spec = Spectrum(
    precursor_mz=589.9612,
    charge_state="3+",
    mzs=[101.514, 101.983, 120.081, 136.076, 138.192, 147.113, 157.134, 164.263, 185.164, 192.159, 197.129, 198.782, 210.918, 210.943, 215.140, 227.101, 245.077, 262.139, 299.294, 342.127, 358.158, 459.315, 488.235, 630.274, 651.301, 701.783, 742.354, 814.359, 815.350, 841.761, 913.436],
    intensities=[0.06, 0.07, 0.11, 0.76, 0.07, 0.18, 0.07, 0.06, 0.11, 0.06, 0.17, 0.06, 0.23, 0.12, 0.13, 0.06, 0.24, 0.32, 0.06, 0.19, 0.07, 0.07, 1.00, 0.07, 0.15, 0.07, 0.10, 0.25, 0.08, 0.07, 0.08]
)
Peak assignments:
  136.076 Imm-Y
  147.113 y1+
  215.140 a2+
  227.101 int. PE
  245.077 int. DE
  262.139 y2+
  342.127 int. PED
  358.158 b3+
  488.235 y4+
  651.301 y5+
  742.354 b7+
  814.359 y6+
  913.436 y7+
Proposed peptides:
* EIDELAALVYYPEDK | 99%
Mods: none
Formula: C81H122N16O28
Intensity explained: 69%
Backbone bonds with an ion: 8 of 14
Protein match: Fructose-1,6-bisphosphatase class 3 (fbp, Q45597)
Species: Bacillus subtilis
Observed mass: 1766.862 Da
Order not fixed by the main ion series: E1-D3, E4-A7, P12-E13

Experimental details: Sampled organism(s): Bacillus subtilis subsp. subtilis str. 168. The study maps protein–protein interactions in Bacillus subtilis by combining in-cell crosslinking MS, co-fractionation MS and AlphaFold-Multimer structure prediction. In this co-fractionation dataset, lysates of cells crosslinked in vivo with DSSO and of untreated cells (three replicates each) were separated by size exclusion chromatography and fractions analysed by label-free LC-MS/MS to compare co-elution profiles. Proteolytic enzyme: trypsin. Spectra from Q Exactive.